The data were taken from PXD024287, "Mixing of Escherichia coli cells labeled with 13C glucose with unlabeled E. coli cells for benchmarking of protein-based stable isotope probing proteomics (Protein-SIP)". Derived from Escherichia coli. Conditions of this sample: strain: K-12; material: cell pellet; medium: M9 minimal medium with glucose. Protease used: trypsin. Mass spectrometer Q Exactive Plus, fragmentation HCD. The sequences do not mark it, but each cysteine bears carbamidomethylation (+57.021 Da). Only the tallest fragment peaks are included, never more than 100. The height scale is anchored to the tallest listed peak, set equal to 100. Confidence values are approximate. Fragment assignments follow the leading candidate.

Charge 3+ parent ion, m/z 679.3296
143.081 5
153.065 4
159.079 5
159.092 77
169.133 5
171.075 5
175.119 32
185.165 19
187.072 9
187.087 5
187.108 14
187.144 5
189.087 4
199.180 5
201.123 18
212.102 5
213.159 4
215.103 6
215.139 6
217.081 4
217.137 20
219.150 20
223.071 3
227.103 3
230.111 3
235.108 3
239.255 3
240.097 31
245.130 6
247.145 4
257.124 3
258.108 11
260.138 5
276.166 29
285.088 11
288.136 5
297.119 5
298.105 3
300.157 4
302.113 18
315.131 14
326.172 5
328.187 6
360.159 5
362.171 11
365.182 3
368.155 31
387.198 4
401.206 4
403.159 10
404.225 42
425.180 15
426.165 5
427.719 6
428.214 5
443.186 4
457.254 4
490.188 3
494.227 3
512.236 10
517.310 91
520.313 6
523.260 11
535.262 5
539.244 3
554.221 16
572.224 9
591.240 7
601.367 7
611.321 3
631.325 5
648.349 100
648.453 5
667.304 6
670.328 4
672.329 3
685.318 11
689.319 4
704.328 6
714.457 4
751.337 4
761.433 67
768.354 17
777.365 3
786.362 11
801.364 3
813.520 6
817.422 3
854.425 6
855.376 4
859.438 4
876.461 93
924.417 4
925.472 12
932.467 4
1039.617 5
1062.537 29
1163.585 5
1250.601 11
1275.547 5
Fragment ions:
159.09 → imm(W)
171.08 → int(TS-H2O)
175.12 → y(1)
187.07 → int(GE)
187.14 → int(LT-CO)
189.09 → int(TS)
215.14 → int(LT)
217.14 → int(LM-CO)
230.11 → a(2)
240.10 → b(2)-H2O
245.13 → int(LM)
257.12 → int(QQ)
258.11 → b(2)
260.14 → int(TW-CO)
276.17 → y(2)
288.14 → int(TW)
297.12 → int(QGE-H2O)
300.16 → int(GEL)
302.11 → int(WD)
315.13 → int(QGE)
360.16 → int(DLM)
368.16 → b(3)-H2O
387.20 → y(3)-NH3
401.21 → int(GELT)
403.16 → int(TWD)
404.23 → y(3)
425.18 → b(4)-H2O
426.17 → b(4)-NH3
428.21 → int(QGEL)
443.19 → b(4)
517.31 → y(4)
523.26 → y(8)-NH3++
554.22 → b(5)-H2O
572.22 → b(5)
631.33 → y(5)-NH3
648.35 → y(5)
667.30 → b(6)-H2O
685.32 → b(6)
761.43 → y(6)
768.35 → b(7)-H2O
786.36 → b(7)
855.38 → b(8)-H2O
859.44 → y(7)-NH3
876.46 → y(7)
1062.54 → y(8)
1163.59 → y(9)
1275.55 → b(11)
Proposed peptide: EQQGELTSTWDLMLQTR 0.99
Modified residues: none | Molecular formula: C86H138N24O31S | Monoisotopic mass: 2034.9681 Da | Error: -0.5 ppm | Protein: Methyl-accepting chemotaxis protein II (tar, P07017) | Species: Escherichia coli | Residues whose order the peaks leave open: E1-Q2, Q3-G4